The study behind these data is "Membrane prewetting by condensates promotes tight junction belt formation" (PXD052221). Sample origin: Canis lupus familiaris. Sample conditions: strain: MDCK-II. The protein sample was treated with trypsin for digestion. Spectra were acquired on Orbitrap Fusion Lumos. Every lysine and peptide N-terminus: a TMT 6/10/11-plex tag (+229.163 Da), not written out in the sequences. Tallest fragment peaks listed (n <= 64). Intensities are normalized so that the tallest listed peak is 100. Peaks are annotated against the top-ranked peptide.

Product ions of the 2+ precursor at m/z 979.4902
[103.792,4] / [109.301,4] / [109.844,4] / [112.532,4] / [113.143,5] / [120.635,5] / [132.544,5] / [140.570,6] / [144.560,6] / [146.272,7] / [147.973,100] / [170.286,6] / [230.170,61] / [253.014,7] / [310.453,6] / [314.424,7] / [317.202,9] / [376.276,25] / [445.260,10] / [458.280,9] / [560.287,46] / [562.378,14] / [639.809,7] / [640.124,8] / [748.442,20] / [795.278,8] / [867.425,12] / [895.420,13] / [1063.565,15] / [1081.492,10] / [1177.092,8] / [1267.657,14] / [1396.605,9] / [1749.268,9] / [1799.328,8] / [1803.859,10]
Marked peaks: 376.28 is y(1) +K, 562.38 is y(3) +SV, 748.44 is y(5) +GE, 1063.57 is y(7) +WE, 1267.66 is y(9) +GF, 317.20 is b(1) +S, 445.26 is b(2) +Q, 560.29 is b(3) +D, 895.42 is b(6) +MGF, 1081.49 is b(7) +W, 1396.61 is b(10) +EGE, 867.43 is a(6), 230.17 is tag ion
Plausible peptides:
* SQDMGFWEGESVK 0.99
Monoisotopic mass: 1956.9657 Da | Mass error: +0.1 ppm | Intensity explained: 52% | Cleavages seen: 9 of 12 | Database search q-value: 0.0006 | Species: Canis lupus | Order taken from the database: G5-F6, G9-E10, S11-V12